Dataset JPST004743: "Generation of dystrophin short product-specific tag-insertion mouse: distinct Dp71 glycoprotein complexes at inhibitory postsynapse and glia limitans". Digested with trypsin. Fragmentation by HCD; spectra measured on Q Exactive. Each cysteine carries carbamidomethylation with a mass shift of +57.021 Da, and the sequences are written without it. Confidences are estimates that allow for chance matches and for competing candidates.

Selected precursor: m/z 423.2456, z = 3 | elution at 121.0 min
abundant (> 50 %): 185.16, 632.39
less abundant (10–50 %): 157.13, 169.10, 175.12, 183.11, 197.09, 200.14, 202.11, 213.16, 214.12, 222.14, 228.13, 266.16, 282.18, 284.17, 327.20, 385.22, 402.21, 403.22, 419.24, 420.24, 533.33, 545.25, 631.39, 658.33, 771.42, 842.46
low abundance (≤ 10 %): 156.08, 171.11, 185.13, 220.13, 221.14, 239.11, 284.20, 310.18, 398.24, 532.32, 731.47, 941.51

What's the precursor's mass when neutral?
1266.715 Da, from (m/z − 1.00728) × 3.

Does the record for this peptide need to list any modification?
No, there is none to report.

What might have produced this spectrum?
VNLVAILCTHK (99%)

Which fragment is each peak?
y5 at 658.33, b2 at 214.12, y7 at 842.46, y4 at 545.25, y2 at 284.17, b3 at 327.20, y3 at 385.22, y2-H2O at 266.16, y6 at 771.42, b2-NH3 at 197.09, b3-NH3 at 310.18, int LVA at 284.20, int NLVA at 398.24, y8 at 941.51

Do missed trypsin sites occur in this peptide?
No missed cleavages.